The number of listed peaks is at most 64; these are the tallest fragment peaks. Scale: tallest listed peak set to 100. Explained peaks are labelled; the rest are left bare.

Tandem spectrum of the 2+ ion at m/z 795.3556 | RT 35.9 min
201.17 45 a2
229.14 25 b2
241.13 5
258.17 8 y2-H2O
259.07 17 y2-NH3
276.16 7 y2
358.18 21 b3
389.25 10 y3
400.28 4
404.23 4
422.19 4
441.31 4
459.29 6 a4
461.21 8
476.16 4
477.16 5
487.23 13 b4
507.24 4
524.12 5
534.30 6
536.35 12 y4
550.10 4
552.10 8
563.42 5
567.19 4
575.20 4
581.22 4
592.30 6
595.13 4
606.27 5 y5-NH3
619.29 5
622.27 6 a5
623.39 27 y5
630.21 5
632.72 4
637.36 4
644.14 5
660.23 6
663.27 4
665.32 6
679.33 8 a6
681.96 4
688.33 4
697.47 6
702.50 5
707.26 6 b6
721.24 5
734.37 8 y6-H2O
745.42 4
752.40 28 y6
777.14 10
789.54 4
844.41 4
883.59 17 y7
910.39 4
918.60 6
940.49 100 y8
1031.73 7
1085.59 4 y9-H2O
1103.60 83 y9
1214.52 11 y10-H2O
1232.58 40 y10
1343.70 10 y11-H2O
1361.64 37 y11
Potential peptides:
- DIEEYGMESFIEK | firm
PTMs: none
Monoisotopic mass: 1588.6967 Da
Precursor error: -0.0 ppm
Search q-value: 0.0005
Order not shown by the fragments: D1-I2, E12-K13

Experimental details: Sample conditions: run type: fraction series; organism: Candidatus Nanohaloarchaeum antarcticus with Halorubrum lacusprofundi (enrichment co-culture); material: cells (whole cell protein extract); extract: SDS-PAGE gel slice, in-gel trypsin digest; fraction: gel slice 175-315 kDa. Proteins were subjected to digestion with trypsin. The experiment used Orbitrap Fusion Lumos as its mass spectrometer. The fragment scans are low resolution (about ±0.5 m/z).